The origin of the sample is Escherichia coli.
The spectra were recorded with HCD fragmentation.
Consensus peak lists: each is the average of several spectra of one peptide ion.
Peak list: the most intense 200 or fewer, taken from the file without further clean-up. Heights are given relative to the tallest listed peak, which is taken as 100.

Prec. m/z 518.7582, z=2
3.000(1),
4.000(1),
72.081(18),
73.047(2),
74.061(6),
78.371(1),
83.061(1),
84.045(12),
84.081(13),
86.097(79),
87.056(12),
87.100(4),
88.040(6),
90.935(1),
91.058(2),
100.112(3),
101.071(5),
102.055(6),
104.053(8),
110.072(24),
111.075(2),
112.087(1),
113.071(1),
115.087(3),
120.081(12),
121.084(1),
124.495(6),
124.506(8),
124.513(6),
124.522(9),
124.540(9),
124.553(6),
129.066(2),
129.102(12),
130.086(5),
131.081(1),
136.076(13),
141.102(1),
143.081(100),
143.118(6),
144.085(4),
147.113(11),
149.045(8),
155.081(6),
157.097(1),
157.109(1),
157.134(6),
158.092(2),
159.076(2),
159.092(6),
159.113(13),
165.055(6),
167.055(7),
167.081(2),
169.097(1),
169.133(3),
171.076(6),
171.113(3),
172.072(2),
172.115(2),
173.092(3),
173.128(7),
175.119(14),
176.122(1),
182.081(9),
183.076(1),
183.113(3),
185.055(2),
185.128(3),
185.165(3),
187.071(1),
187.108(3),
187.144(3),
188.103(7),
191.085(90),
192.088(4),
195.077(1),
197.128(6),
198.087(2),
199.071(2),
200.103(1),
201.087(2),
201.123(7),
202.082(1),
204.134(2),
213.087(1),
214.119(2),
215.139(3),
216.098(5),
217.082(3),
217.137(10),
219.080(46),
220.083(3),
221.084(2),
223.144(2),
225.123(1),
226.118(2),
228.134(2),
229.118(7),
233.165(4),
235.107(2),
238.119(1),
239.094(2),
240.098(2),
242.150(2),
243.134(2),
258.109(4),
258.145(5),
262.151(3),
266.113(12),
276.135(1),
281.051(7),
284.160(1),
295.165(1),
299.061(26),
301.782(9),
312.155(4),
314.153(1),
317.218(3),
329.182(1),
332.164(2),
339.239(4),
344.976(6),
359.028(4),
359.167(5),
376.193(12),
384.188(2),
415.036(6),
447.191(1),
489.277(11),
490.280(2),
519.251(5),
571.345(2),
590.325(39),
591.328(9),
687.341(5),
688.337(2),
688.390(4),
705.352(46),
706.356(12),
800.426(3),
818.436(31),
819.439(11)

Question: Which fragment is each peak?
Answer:
175.119 y1
262.151 y2
376.193 y3
489.277 y4
590.325 y5
705.352 y6
818.436 y7
219.080 b2
332.164 b3
447.191 b4
157.109 y1-18
158.092 y1-17
359.167 y3-17
687.341 y6-18
800.426 y7-18
314.153 b3-18
191.085 a2
187.144 int TI-28
197.128 int TI-18
199.071 int DT-18
201.123 int LD-28
202.082 int NS
215.139 int TI
217.082 int DT
228.134 int IN
229.118 int LD
329.182 int TIN
74.061 imm(T)
86.097 imm(L/I)
87.056 imm(N)
88.040 imm(D)
104.053 imm(M)
112.087 imm(R-17)
87.100 imm(L/I)+i
176.122 y1+i
192.088 a2+i
220.083 b2+i
490.280 y4+i
591.328 y5+i
688.337 y6-18+i
706.356 y6+i
819.439 y7+i

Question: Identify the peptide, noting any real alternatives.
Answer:
* SMLDTINSR (confidence 0.99)

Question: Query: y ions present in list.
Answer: y1, y2, y3, y4, y5, y6 and y7.

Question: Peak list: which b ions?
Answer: b2, b3 and b4.